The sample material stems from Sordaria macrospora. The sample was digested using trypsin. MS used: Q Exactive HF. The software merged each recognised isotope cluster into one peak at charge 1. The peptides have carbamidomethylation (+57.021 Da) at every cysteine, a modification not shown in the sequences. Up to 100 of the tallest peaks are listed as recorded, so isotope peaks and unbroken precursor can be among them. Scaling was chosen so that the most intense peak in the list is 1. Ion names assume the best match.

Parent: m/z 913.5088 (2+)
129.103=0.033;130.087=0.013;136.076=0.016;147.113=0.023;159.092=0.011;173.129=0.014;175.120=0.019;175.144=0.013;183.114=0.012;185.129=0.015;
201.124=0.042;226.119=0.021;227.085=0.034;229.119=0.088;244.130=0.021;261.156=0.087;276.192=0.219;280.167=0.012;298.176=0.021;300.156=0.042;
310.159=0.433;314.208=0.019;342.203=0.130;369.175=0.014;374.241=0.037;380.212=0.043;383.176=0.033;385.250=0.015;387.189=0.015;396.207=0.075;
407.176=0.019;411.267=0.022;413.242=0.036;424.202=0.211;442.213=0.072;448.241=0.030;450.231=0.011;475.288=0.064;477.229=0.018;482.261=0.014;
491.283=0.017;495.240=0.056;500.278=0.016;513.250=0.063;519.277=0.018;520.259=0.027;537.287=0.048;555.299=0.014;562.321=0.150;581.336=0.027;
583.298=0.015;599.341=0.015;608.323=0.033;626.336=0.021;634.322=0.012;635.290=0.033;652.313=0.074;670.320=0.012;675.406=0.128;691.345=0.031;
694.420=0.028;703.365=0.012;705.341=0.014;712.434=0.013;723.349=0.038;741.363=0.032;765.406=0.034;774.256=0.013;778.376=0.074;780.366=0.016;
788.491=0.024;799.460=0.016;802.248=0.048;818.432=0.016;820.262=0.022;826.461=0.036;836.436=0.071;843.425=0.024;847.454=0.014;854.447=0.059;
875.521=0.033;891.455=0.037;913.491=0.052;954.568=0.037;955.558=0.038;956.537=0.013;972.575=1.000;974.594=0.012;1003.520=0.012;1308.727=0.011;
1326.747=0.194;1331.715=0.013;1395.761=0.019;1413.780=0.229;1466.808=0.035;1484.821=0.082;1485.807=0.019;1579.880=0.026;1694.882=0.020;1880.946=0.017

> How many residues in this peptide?
Number of residues: 15.

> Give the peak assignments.
y1-H2O = 129.10, y1-NH3 = 130.09, y1 = 147.11, int LA = 185.13, a2 = 201.12, b2 = 229.12, y2-NH3 = 244.13, y2 = 261.16, int PSI-H2O = 280.17, int PSI = 298.18, int DLA = 300.16, a3 = 314.21, b3 = 342.20, y3 = 374.24, int DLAS = 387.19, b4 = 413.24, int SK(bio)-H2O = 424.20, int SK(bio) = 442.21, y4 = 475.29, b5-H2O = 482.26, int ASK(bio)-H2O = 495.24, b5 = 500.28, int ASK(bio) = 513.25, y5 = 562.32, int PSILST = 599.34, int LASK(bio) = 626.34, y6 = 675.41, y7 = 788.49, y13²⁺ = 799.46, b6-H2O = 836.44, b6 = 854.45, y8 = 875.52, y9-H2O = 954.57, y9 = 972.58, y10-H2O = 1308.73, y10 = 1326.75, y11-H2O = 1395.76, y11 = 1413.78, y12-H2O = 1466.81, y12 = 1484.82, y13-H2O = 1579.88

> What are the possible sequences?
LDLASK(bio)PSILSTLNK
Estimated confidence: 0.90
Other contenders: -

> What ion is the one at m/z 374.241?
The peak at m/z 374.241 is the ion y3, which here means the last 3 residues (LNK), charge 1+.